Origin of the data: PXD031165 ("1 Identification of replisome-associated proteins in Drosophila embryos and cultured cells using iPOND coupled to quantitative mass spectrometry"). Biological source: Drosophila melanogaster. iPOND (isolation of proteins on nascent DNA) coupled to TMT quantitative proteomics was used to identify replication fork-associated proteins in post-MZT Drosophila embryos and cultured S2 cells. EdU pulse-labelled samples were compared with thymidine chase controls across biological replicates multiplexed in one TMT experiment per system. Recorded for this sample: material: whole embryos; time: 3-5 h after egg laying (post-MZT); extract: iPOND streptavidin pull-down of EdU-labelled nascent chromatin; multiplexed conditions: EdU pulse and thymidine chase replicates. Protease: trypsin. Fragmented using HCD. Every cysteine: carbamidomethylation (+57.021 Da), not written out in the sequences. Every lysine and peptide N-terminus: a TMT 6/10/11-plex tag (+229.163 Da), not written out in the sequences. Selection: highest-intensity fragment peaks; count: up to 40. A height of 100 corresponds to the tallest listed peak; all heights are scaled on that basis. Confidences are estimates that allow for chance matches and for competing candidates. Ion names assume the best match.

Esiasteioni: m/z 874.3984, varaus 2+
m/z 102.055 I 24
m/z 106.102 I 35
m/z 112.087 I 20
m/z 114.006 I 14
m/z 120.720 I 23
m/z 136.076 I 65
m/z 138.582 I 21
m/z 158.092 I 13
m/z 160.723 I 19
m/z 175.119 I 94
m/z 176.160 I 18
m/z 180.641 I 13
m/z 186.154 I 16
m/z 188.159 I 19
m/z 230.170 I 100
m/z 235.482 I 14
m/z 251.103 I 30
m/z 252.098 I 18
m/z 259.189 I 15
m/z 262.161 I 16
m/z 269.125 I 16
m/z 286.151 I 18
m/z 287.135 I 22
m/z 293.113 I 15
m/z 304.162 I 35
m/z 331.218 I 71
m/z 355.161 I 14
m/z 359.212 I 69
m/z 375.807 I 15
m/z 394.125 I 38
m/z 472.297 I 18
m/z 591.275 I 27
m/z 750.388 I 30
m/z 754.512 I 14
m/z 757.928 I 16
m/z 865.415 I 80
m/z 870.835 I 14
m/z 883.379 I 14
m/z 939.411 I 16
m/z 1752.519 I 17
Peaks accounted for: 175.119 -> y1, 304.162 -> y2, 591.275 -> y5, 883.379 -> y7, 359.212 -> b1, 472.297 -> b2, 750.388 -> b4, 865.415 -> b5, 158.092 -> y1-NH3, 286.151 -> y2-H2O, 287.135 -> y2-NH3, 331.218 -> a1, 293.113 -> YE internal, 394.125 -> YDD internal, 102.055 -> immonium E, 112.087 -> immonium R-NH3, 136.076 -> immonium Y, 230.170 -> intact tag
Peptide candidates:
#1 ELYDDYEASEER (prob. 99%)
Mods: only the fixed ones | Elemental formula: C72[13C]4H111N16[15N]O30 | Precursor mass error: +2.0 ppm | Share of listed intensity explained: 66% | Backbone bonds with an ion: 7 of 11 | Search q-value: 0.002 | From protein: Shattered (shtd, Q9VXV3) | Neutral mass: 1746.782 Da